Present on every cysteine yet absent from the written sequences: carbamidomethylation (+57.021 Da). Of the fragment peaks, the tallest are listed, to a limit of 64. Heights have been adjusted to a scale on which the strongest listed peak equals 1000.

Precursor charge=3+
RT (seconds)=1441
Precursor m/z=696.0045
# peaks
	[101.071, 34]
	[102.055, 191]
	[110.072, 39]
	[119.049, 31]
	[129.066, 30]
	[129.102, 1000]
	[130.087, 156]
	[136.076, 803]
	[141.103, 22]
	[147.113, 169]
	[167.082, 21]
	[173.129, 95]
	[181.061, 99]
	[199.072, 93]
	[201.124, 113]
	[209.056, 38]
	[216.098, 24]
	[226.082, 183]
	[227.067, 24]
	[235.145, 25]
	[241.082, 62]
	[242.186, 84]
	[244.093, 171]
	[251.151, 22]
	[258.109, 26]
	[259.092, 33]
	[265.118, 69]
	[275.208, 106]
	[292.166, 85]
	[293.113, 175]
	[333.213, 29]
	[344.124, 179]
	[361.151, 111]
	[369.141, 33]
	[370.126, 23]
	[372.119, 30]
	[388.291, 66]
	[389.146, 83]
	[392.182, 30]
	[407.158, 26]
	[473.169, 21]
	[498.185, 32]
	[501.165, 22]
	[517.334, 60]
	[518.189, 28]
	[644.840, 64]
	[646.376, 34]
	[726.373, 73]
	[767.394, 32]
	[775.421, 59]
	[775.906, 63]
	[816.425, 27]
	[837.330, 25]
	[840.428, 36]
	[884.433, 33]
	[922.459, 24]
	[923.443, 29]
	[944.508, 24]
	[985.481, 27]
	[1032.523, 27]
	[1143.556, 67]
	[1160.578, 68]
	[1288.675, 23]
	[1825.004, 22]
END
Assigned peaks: y1+ = 147.113 | y2+ = 275.208 | y3+ = 388.291 | y4+ = 517.334 | y5+ = 646.376 | y6+ = 775.421 | y8+ = 1032.523 | y9+ = 1160.578 | y10+ = 1288.675 | y10++ = 644.840 | y11++ = 726.373 | y12++ = 775.906 | y13++ = 840.428 | b2+ = 244.093 | b3+ = 407.158 | y1-H2O+ = 129.102 | y1-NH3+ = 130.087 | y9-NH3+ = 1143.556 | y12-NH3++ = 767.394 | b2-H2O+ = 226.082 | b2-NH3+ = 227.067 | b3-H2O+ = 389.146 | b4-H2O+ = 518.189 | a1+ = 102.055 | a2+ = 216.098 | int EE-H2O = 241.082 | int LK = 242.186 | int QE = 258.109 | int EE = 259.092 | int YE-CO = 265.118 | int YK = 292.166 | int YE = 293.113 | int YEV = 392.182 | immonium Q = 101.071 | immonium Y = 136.076
Best hit: ENYEVYKQEQEEELKK, 99%
Modified residues: none | Elemental formula: C91H140N22O34 | Error: +0.7 ppm | Intensity explained: 76% | Backbone bonds with an ion: 13 of 15 | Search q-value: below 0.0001 | From protein: DnaJ homolog subfamily C member 25 (Dnajc25, A2ALW5) | Residues: 314-329 | Taxon: Mus musculus | Neutral mass: 2084.992 Da | Order not shown by the fragments: E1-N2, E9-Q10

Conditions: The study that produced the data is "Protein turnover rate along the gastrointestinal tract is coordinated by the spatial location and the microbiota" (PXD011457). The sample analysed here came from Mus musculus. Experimental condition: fraction: SAX fraction pH 3. The proteins were cleaved with trypsin. Note that fragmentation was by HCD.